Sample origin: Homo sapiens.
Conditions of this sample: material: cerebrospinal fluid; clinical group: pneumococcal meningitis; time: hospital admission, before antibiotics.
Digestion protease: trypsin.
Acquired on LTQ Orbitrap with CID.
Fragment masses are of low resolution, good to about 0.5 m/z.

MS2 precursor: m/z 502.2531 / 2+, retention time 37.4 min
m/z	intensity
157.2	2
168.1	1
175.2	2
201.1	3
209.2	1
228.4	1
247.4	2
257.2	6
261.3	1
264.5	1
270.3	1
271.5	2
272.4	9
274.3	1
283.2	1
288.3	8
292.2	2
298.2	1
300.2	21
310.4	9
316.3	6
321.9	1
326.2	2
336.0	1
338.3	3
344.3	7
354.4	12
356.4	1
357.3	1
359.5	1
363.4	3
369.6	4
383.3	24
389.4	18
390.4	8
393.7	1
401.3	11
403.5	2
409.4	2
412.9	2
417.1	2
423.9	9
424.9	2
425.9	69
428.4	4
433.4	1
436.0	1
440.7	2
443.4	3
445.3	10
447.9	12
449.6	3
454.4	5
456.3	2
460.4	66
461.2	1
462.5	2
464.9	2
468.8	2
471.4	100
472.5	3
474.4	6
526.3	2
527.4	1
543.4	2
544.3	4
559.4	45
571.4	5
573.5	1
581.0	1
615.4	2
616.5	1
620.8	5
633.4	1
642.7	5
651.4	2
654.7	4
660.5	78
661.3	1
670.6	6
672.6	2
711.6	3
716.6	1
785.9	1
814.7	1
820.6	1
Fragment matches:
175.2  y1+
288.3  y2+
389.4  y3+
460.4  y4+
559.4  y5+
660.5  y6+
344.3  b3+
445.3  b4+
544.3  b5+
615.4  b6+
443.4  y4-NH3+
526.3  b5-H2O+
316.3  a3+
461.2  y4+ 13C
527.4  b5-H2O+ 13C
Putative peptide: [+42.0106]-M[+15.9949]PGTVATLR
How sure: 99%
Elemental formula: C42H74N12O14S; Calculated mass: 1002.5168 Da; Matched intensity: 38%; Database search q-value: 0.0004; Source protein: Transmembrane protein 198 (TMEM198, Q66K66)